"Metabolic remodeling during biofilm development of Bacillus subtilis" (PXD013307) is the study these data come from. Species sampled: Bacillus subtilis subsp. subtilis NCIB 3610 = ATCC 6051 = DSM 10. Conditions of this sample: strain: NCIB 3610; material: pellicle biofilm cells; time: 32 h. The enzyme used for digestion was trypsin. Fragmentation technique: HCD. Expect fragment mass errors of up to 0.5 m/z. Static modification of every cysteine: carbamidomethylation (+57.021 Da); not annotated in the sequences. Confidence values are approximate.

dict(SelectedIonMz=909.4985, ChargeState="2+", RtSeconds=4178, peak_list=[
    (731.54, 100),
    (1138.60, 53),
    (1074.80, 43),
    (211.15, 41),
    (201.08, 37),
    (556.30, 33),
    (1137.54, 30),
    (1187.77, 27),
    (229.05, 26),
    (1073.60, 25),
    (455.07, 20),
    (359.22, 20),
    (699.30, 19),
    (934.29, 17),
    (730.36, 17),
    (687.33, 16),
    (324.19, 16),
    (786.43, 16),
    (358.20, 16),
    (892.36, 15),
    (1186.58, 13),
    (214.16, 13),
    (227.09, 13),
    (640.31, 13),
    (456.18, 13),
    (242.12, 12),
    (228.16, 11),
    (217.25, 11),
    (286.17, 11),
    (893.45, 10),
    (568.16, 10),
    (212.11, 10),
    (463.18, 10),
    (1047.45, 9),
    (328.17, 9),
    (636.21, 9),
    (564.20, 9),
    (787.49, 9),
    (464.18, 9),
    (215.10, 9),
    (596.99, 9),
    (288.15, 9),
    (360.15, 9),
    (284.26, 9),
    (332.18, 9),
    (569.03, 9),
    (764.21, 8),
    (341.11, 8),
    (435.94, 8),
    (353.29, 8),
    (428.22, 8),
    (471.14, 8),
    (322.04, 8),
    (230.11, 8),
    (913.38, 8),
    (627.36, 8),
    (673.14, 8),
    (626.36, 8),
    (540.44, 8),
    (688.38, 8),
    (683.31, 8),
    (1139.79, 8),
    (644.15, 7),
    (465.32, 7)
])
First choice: DLEPILGM(ox)FVNTLALR - 80% / DLEPIIGM(ox)FVNTLAIR - 20%
The sequence fits with Ile and with Leu.
Peak identities for the first candidate: 201.08 a2 | 211.15 b2-H2O | 229.05 b2 | 288.15 y2 | 341.11 y3-H2O or b3-NH3 | 358.20 b3 | 359.22 y3 | 455.07 b4 | 556.30 y5-NH3 | 568.16 b5 | 687.33 y6 | 688.38 y6 13C | 786.43 y7 | 787.49 y7 13C | 1137.54 y10